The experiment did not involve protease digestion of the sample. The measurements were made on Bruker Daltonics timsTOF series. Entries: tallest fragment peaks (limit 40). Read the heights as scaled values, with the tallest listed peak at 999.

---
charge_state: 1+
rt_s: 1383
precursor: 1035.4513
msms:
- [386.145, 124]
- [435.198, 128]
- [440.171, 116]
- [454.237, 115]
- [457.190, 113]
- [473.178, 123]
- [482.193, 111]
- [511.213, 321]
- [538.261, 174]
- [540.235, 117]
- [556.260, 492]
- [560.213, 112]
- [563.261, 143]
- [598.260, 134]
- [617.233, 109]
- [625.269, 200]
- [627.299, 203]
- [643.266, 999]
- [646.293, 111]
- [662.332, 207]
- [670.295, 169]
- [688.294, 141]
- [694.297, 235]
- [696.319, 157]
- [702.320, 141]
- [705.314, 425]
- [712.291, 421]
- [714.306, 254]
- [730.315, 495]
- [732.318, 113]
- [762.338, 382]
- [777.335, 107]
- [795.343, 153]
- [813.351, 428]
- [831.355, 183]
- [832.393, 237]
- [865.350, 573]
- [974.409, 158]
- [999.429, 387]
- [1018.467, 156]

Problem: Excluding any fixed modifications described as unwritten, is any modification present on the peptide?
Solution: No reportable modification.

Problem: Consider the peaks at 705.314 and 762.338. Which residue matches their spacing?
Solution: With a residue mass of 57.021, glycine (G) matches the gap of 57.024.

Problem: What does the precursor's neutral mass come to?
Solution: 1034.444 Da, obtained as 1 × (m/z − 1.00728).

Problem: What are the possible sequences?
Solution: {"AVCGPQSSTW": 0.99}

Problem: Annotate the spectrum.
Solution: 705.31 (y6); 762.34 (y7); 865.35 (y8); 556.26 (b6); 643.27 (b7); 730.32 (b8); 831.36 (b9); 688.29 (y6-NH3); 625.27 (b7-H2O); 712.29 (b8-H2O); 813.35 (b9-H2O); 702.32 (a8); 386.15 (int. CGPQ)

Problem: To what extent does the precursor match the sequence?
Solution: theoretical_mz=1035.4564; error=-4.9 ppm.

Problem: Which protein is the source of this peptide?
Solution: Epithelial-stromal interaction protein 1 (EPSTI1, Q96J88), residues 210 to 219.

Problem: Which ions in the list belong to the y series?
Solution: y6, y7 and y8.